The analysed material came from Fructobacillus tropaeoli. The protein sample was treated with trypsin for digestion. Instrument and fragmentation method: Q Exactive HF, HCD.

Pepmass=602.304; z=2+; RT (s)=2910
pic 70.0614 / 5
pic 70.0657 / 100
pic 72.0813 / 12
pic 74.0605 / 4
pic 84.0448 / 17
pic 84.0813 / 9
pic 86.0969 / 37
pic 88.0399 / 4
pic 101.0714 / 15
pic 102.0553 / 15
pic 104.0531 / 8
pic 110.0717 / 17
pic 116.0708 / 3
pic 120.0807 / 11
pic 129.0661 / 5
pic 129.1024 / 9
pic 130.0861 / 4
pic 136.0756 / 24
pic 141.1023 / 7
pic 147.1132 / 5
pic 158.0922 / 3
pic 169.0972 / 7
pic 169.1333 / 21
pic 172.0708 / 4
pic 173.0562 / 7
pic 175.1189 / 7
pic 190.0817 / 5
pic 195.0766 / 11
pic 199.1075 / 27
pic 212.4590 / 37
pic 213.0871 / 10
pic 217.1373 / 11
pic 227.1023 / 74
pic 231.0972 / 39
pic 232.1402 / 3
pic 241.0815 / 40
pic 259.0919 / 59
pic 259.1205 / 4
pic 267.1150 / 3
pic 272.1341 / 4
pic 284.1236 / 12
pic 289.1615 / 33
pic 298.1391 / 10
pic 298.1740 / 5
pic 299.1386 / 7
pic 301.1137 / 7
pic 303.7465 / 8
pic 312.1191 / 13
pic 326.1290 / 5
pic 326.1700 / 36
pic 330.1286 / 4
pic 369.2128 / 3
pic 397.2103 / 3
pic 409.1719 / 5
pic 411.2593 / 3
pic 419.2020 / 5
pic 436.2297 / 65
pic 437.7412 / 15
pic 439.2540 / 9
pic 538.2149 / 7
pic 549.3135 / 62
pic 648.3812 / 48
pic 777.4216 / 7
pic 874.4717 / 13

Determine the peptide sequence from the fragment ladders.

At charge 2+, a precursor m/z of 602.304 gives a neutral mass of 1202.593 Da.

y ions in order from the C-terminus, measured from water plus a proton (19.018):
y1 175.1189: +156.1011 = R
y2 232.1402: +57.0213 = G
y3 289.1615: +57.0213 = G
y4 436.2297: +147.0682 = F
y5 549.3135: +113.0838 = L/I
y6 648.3812: +99.0677 = V
y7 777.4216: +129.0404 = E
y8 874.4717: +97.0501 = P
MH+ minus the last y ion: 329.13 = a stretch of undetermined residues

The b-ion series, read from the N-terminus, with a start of 1.007 (one proton):
b2 259.0919: +258.0846 = a gap consistent with E + E
b3 330.1286: +71.0367 = A

These singly charged ions give only part of the sequence: {258.0846}APEVLFGGR. I and L are not distinguished.

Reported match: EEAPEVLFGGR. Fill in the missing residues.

EE weighs 258.085, for the gap of 258.0846.
Whole peptide: calculated 1202.593 Da, measured 1202.593.

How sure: high, 99%
Peak labels: 70.07: imm P | 72.08: imm V | 84.04: imm E-H2O | 86.10: imm L/I | 102.06: a1 | 120.08: imm F | 141.10: int AP-CO | 158.09: y1-NH3 | 169.10: int AP | 175.12: y1 | 199.11: int PE-CO | 227.10: int PE | 231.10: a2 | 232.14: y2 | 241.08: b2-H2O | 259.09: b2 | 272.13: y3-NH3 | 289.16: y3 | 298.14: int EAP | 312.12: b3-H2O | 326.17: int PEV | 330.13: b3 | 397.21: int APEV | 409.17: b4-H2O | 419.20: y4-NH3 | 436.23: y4 | 437.74: y8²⁺ | 439.25: int PEVL | 538.21: b5-H2O | 549.31: y5 | 648.38: y6 | 777.42: y7 | 874.47: y8